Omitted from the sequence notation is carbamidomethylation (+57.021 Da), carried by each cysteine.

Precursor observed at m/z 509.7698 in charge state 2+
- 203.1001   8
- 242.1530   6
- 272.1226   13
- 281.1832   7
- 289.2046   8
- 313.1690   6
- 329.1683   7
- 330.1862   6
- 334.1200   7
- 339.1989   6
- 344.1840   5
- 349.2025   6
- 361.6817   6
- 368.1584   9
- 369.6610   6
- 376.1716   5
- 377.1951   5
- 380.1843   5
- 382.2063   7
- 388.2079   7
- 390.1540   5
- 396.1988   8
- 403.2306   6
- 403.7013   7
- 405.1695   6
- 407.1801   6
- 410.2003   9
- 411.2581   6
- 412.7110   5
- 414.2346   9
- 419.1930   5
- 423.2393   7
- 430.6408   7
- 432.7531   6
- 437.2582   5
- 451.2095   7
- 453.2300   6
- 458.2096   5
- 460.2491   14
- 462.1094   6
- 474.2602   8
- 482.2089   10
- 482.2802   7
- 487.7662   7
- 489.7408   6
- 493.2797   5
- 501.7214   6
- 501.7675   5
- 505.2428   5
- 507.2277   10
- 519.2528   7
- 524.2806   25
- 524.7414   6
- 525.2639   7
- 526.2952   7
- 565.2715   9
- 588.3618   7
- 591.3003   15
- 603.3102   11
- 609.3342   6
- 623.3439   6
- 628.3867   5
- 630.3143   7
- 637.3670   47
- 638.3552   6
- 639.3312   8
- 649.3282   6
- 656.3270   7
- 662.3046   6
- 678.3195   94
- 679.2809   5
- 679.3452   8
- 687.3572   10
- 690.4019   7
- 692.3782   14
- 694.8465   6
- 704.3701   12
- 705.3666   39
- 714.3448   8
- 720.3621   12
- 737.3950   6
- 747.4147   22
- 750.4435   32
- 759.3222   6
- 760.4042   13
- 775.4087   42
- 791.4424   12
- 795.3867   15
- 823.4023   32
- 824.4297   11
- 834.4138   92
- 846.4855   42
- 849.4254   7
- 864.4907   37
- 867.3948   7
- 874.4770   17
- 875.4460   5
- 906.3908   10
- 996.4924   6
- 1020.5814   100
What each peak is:
- 242.1530: b3
- 403.2306: y3
- 460.2491: y4
- 474.2602: y9++
- 591.3003: y5
- 678.3195: y6
- 834.4138: y8
Plausible peptides:
- ALGVSMGDLR (very strong)
Chemical formula: C42H75N13O14S
Monoisotopic mass: 1017.5277 Da
Mass error: -2.6 ppm
Explained intensity: 19%
Backbone bonds with an ion: 7 of 9
Residues the ladder does not order: D8-R10

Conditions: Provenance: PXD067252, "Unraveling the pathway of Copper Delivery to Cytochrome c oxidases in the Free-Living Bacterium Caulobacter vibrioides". The origin of the sample is Caulobacter vibrioides NA1000. Experimental condition: strain: NA1000; material: whole cells. Cleavage enzyme: trypsin. Instrument: timsTOF Pro.